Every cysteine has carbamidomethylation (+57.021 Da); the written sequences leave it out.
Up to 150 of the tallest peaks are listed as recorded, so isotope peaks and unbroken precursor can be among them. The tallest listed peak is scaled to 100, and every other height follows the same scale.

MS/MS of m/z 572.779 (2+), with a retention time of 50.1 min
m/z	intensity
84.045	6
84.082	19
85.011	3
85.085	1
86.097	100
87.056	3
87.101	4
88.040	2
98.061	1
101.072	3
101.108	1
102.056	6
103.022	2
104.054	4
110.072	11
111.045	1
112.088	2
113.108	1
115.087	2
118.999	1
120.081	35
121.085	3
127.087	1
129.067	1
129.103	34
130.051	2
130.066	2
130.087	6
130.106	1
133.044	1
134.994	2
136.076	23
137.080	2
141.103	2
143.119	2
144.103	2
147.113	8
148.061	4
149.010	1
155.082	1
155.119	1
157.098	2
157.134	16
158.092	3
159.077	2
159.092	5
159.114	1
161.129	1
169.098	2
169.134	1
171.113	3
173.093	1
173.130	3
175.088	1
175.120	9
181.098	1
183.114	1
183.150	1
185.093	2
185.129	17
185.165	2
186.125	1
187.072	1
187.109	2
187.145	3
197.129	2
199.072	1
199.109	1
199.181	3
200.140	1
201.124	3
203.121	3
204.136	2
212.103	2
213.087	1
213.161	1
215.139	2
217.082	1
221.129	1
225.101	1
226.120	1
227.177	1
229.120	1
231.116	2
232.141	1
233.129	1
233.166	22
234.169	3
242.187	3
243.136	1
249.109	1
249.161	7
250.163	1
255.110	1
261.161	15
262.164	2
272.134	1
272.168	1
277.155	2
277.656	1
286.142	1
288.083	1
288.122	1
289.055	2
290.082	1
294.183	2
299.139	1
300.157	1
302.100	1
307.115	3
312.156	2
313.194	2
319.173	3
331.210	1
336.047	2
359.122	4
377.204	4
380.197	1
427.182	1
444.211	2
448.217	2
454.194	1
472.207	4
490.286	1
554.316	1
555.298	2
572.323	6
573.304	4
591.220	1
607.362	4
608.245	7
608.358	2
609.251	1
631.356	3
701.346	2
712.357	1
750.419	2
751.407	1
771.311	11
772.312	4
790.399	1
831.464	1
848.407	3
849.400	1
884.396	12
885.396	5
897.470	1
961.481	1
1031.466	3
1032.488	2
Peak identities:
mz,ion
175.120,y1
232.141,y2
319.173,y3
448.217,y4
608.245,y5
771.311,y6
884.396,y7
1031.466,y8
261.161,b2
158.092,y1-NH3
591.220,y5-NH3
233.166,a2
199.072,int ES-H2O
217.082,int ES
249.161,int LY-CO
277.155,int LY
290.082,int CE
84.045,immonium E-H2O
86.097,immonium L/I
102.056,immonium E
112.088,immonium R-NH3
120.081,immonium F
133.044,immonium C(cam)
136.076,immonium Y
87.101,immonium L/I 13C
121.085,immonium F 13C
137.080,immonium Y 13C
234.169,a2 13C
250.163,int LY-CO 13C
262.164,b2 13C
609.251,y5 13C
772.312,y6 13C
885.396,y7 13C
Best candidate: IFLYCESGR - 0.99
Share of listed intensity explained: 49% | Cleavages seen: 8 of 8 | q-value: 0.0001 | Observed mass: 1143.543 Da

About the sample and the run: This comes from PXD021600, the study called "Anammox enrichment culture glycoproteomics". Organisms in this study: Candidatus Kuenenia stuttgartensis and Candidatus Brocadia sapporoensis. Conditions of this sample: material: enrichment culture biomass. The protease used was trypsin. Acquisition: HCD on Q Exactive.